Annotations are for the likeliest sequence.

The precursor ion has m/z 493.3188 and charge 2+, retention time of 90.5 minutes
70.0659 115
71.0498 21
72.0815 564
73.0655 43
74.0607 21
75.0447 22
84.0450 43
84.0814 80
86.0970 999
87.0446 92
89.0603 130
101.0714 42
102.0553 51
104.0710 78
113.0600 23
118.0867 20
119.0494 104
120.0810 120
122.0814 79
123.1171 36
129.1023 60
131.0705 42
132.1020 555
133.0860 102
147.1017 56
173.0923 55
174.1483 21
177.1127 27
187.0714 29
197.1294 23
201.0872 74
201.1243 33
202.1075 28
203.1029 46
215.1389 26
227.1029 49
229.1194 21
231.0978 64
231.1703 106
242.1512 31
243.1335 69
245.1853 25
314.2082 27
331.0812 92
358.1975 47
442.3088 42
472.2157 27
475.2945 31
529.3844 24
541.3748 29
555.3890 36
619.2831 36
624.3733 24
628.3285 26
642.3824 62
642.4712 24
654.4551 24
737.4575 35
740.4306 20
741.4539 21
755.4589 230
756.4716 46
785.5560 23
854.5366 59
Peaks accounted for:
immonium L/I: 86.10
immonium V: 72.08
y1: 132.10
y2: 231.17
immonium K-NH3: 84.08
b2: 201.09
internal EL: 243.13
b6: 642.38
b8: 854.54
a2: 173.09
immonium E: 102.06
immonium E-H2O: 84.05
b7-H2O: 737.46
internal SL: 201.12
internal SLL: 314.21
internal EL-CO: 215.14
y6-H2O: 654.46
b6-H2O: 624.37
y7: 785.56
Suggested sequence: AELKSLLVL [very high, 98%]
Chemical formula: C46H84N10O13
Monoisotopic mass: 984.6219 Da
Explained intensity: 56%
Backbone bonds with an ion: 4 of 8
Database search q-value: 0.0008
Protein match: Mdm2-binding protein (MTBP, Q96DY7)
Taxon: Homo sapiens
Stretches of unproven order: A1-E2, L3-L6

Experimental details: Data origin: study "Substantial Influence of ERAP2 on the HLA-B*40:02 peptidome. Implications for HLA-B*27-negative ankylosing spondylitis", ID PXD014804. Taxonomy: Homo sapiens. Sample details: strain: HMy2.C1R transfected with HLA-B*40:02; material: B lymphoblastoid cells; extract: HLA class I-bound peptides (W6/32 immunoaffinity, acid elution). Measurement was carried out with no protease digestion. The instrument was Q Exactive, and the fragmentation method was HCD.